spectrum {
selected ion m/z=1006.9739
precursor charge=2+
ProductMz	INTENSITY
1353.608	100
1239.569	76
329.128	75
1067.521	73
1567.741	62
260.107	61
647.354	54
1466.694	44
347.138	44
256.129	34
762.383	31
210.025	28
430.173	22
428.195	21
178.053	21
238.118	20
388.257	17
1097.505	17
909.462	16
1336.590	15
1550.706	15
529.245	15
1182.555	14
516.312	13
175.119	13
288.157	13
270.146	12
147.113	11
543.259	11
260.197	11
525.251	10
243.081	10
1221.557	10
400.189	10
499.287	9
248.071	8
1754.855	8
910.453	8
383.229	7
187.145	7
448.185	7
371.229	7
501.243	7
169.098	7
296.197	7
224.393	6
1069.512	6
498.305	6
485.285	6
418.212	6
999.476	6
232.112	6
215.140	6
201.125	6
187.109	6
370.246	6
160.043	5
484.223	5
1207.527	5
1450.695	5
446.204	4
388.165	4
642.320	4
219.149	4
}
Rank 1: VC[Carbamidomethyl]SVTLNGDGTFDMQQLK - 0.99
Modified residues: carbamidomethylation on C2 | Explained intensity: 77% | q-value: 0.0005 | Neutral mass: 2011.933 Da
Annotation: y1 (147.113) | int SV-H2O (169.098) | int SV (187.109) | int TL-CO (187.145) | int VT (201.125) | int TL (215.140) | a2 (232.112) | int C[Carbamidomethyl]S (248.071) | b2 (260.107) | y2 (260.197) | int SVT-H2O (270.146) | int SVT (288.157) | b3-H2O (329.128) | b3 (347.138) | y3-H2O (370.246) | y3-NH3 (371.229) | int MQQ (388.165) | y3 (388.257) | a4 (418.212) | b4-H2O (428.195) | b4 (446.204) | int C[Carbamidomethyl]SVT (448.185) | y4-H2O (498.305) | y4-NH3 (499.287) | y4 (516.312) | y9-H2O^2+ (525.251) | b5-H2O (529.245) | b6-H2O (642.320) | y5 (647.354) | y6 (762.383) | y7 (909.462) | y9 (1067.521) | y10 (1182.555) | y11-H2O (1221.557) | y11 (1239.569) | y12-NH3 (1336.590) | y12 (1353.608) | y13 (1466.694) | y14-NH3 (1550.706) | y14 (1567.741)

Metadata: Organisms in this study: Chlamydomonas reinhardtii and Saccharomyces cerevisiae. Conditions of this sample: material: cell lysate; medium: full medium with 2% glucose; extract: GFP-Trap co-immunoprecipitation, on-bead tryptic digest. enzyme=trypsin. Analysis was carried out on Q Exactive HF. Processing: isotope clusters collapsed and converted to charge 1; other peaks left as measured.